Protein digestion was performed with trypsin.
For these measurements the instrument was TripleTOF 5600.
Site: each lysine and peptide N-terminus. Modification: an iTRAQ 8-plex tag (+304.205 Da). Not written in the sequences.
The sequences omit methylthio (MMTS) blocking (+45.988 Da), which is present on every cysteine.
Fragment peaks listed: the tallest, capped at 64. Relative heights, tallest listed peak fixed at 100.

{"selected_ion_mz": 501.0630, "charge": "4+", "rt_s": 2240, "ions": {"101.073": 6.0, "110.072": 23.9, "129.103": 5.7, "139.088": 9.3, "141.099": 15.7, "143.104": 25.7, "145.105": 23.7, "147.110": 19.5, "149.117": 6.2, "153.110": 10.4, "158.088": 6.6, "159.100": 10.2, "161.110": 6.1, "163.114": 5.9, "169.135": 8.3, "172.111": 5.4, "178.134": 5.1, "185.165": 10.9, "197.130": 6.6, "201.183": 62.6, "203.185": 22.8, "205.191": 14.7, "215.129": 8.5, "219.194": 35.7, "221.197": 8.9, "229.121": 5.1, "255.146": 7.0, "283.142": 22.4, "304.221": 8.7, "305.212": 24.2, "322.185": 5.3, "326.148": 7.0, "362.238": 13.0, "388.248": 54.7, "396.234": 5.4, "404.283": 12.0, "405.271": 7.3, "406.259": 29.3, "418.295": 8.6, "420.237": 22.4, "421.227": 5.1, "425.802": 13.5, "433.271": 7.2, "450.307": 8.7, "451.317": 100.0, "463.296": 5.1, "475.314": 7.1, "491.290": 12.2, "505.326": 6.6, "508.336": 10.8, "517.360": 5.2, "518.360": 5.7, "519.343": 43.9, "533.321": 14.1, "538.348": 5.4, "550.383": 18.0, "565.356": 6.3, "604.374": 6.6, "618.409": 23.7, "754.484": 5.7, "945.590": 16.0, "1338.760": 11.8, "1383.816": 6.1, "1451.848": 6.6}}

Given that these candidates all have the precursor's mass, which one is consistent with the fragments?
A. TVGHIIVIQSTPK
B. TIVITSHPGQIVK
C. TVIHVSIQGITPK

B

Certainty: secure, 99%
Peak assignments: 110.072 -> imm(H), 305.212 -> whole tag, 406.259 -> b1, 451.317 -> y1, 519.343 -> b2, 533.321 -> y7-NH3 2+, 550.383 -> y2, 618.409 -> b3, 945.590 -> y6, 1338.760 -> b10, 1383.816 -> y10, 1451.848 -> b11